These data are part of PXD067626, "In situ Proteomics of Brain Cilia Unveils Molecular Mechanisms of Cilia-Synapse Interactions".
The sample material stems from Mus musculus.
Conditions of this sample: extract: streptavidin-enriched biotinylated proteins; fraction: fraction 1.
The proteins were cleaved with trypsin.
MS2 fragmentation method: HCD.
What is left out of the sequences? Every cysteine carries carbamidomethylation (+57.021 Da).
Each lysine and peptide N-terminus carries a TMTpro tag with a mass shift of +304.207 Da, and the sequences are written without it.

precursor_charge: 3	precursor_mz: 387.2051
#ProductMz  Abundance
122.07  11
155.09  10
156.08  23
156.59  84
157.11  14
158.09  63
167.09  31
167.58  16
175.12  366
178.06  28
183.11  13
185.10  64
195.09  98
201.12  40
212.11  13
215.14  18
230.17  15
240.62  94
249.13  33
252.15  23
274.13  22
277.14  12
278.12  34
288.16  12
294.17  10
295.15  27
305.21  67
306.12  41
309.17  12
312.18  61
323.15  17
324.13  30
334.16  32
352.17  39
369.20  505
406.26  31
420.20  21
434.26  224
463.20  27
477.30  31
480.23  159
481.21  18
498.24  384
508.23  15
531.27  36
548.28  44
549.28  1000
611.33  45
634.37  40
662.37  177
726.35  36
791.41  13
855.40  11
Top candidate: EDLEGHR
Assignment confidence: 99%
Modifications: only the fixed ones
Chemical formula: C42[13C]7H79N13[15N]2O17
Monoisotopic mass: 1158.5954 Da
Matched intensity: 88%
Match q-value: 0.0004
From protein: Sodium-driven chloride bicarbonate exchanger (Slc4a10, Q5DTL9)
Position in protein: 40-46
Peak annotations: 156.59 (y2++); 157.11 (y1-H2O); 158.09 (y1-NH3); 167.09 (GH-CO internal); 175.12 (y1); 185.10 (y3++); 195.09 (GH internal); 240.62 (y4-H2O++); 294.17 (y2-H2O); 295.15 (y2-NH3); 305.21 (tag ion); 306.12 (EGH-H2O internal); 312.18 (y2); 324.13 (EGH internal); 352.17 (y3-NH3); 369.20 (y3); 406.26 (a1); 434.26 (b1); 480.23 (y4-H2O); 481.21 (y4-NH3); 498.24 (y4); 531.27 (b2-H2O); 549.28 (b2); 611.33 (y5); 634.37 (a3); 662.37 (b3); 726.35 (y6); 791.41 (b4)